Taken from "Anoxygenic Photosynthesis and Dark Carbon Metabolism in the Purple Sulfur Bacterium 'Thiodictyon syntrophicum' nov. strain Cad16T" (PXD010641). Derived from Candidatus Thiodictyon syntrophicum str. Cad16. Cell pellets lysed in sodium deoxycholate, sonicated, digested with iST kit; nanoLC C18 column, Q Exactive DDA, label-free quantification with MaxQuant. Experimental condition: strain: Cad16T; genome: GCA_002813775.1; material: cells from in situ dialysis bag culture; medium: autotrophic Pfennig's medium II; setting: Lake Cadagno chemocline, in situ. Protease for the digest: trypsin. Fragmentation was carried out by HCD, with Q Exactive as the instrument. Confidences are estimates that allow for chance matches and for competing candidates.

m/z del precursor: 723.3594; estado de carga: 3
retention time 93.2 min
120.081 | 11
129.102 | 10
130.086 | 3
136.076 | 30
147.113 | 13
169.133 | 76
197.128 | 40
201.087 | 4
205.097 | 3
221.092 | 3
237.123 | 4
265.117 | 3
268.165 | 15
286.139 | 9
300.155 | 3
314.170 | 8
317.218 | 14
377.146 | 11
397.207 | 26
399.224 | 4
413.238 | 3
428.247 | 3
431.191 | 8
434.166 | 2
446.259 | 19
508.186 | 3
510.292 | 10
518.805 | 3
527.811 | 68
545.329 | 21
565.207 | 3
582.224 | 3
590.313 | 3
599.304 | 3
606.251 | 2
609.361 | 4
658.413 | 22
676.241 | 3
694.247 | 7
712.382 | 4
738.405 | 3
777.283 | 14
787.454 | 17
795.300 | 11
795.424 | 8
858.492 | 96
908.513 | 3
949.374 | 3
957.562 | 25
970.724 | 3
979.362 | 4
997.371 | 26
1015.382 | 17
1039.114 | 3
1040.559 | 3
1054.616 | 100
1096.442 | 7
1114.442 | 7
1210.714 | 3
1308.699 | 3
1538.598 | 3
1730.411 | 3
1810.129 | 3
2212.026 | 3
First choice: FGGDMGETYGVPVAEIVEGIK (prob. 99%)
PTMs: none; Formula: C97H150N22O32S; Monoisotopic mass: 2167.0507 Da; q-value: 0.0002; Species: Candidatus Thiodictyon; Precursor neutral mass: 2167.056 Da
Fragment ions:
120.081 | 11 F immonium
129.102 | 10 y1-H2O
130.086 | 3 y1-NH3
136.076 | 30 Y immonium
147.113 | 13 y1
169.133 | 76 int. VP-CO
197.128 | 40 int. VP
201.087 | 4 int. AE
205.097 | 3 b2
221.092 | 3 int. YG
237.123 | 4 int. TY-CO
265.117 | 3 int. TY
268.165 | 15 int. PVA
286.139 | 9 int. VEG
300.155 | 3 int. VAE
314.170 | 8 int. AEI
317.218 | 14 y3
377.146 | 11 b4
397.207 | 26 int. PVAE
399.224 | 4 int. IVEG
413.238 | 3 int. VAEI
428.247 | 3 y4-H2O
431.191 | 8 ?
434.166 | 2 ?
446.259 | 19 y4
508.186 | 3 b5
510.292 | 10 int. PVAEI
518.805 | 3 y10-H2O 2+
527.811 | 68 y10 2+
545.329 | 21 y5
565.207 | 3 b6
582.224 | 3 ?
590.313 | 3 ?
599.304 | 3 ?
606.251 | 2 ?
609.361 | 4 int. PVAEIV
658.413 | 22 y6
676.241 | 3 b7-H2O
694.247 | 7 b7
712.382 | 4 ?
738.405 | 3 ?
777.283 | 14 b8-H2O
787.454 | 17 y7
795.300 | 11 b8
795.424 | 8 ?
858.492 | 96 y8
908.513 | 3 ?
949.374 | 3 ?
957.562 | 25 y9
970.724 | 3 ?
979.362 | 4 ?
997.371 | 26 b10-H2O
1015.382 | 17 b10
1039.114 | 3 ?
1040.559 | 3 ?
1054.616 | 100 y10
1096.442 | 7 b11-H2O
1114.442 | 7 b11
1210.714 | 3 y12
1308.699 | 3 ?
1538.598 | 3 ?
1730.411 | 3 ?
1810.129 | 3 ?
2212.026 | 3 ?